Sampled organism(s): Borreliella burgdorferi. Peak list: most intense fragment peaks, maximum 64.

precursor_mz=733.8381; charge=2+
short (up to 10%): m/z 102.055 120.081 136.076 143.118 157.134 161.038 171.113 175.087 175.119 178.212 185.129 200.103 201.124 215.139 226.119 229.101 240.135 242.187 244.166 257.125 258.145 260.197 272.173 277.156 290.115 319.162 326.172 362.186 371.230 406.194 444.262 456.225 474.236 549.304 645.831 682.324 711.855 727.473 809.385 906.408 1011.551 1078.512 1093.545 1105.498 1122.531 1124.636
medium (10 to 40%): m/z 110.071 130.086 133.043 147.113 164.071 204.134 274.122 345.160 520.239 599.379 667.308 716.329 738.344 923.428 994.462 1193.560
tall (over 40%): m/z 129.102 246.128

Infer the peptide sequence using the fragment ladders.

The precursor ion at m/z 733.8381 carries charge 2+, so its neutral mass is 1465.662 Da.

The y ions, taken from the C-terminus, build up from water plus a proton (19.018):
y1 147.113: +128.095 = K
y2 204.134: +57.021 = G
y3 319.162: +115.028 = maybe D
y4 406.194: +87.032 = S
y5 520.239: +114.045 = N
y6 667.308: +147.069 = F
y7 738.344: +71.036 = A
y8 809.385: +71.041 = A
y9 923.428: +114.043 = N
y10 994.462: +71.034 = A
y11 1122.531: +128.069 = Q
y12 1193.560: +71.029 = A
From the last y ion to the intact peptide (MH+): 273.11 = a gap that could be C(+57.02) + L/I, or S + W

b series, read from the N-terminus, beginning at a proton (1.007):
b2 274.122: +273.115 = a gap that could be C(+57.02) + L/I, or S + W
b3 345.160: +71.038 = A

These steps get as far as <gap 273.115>AQANAAFNS<gap 115.028>GK, leaving the gaps open.

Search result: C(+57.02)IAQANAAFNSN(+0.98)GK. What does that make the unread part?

The gap of 273.115 is C(+57.02)I, calculated 273.115.
The gap of 115.028 is N(+0.98), calculated 115.027.
The peptide's calculated mass is 1465.662 Da.

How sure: very strong, 99%
Interpreted peaks:
immonium F 120.081
y1-H2O 129.102
y1-NH3 130.086
a1 133.043
y1 147.113
internal-IA-CO 157.134
internal-IA 185.129
internal-AQ 200.103
y2 204.134
a2 246.128
internal-ANA 257.125
b2 274.122
y3 319.162
b3 345.160
y4 406.194
y5 520.239
y6 667.308
y7 738.344
y8 809.385
y9-NH3 906.408
y9 923.428
y10 994.462
y11-NH3 1105.498
y11 1122.531
y12 1193.560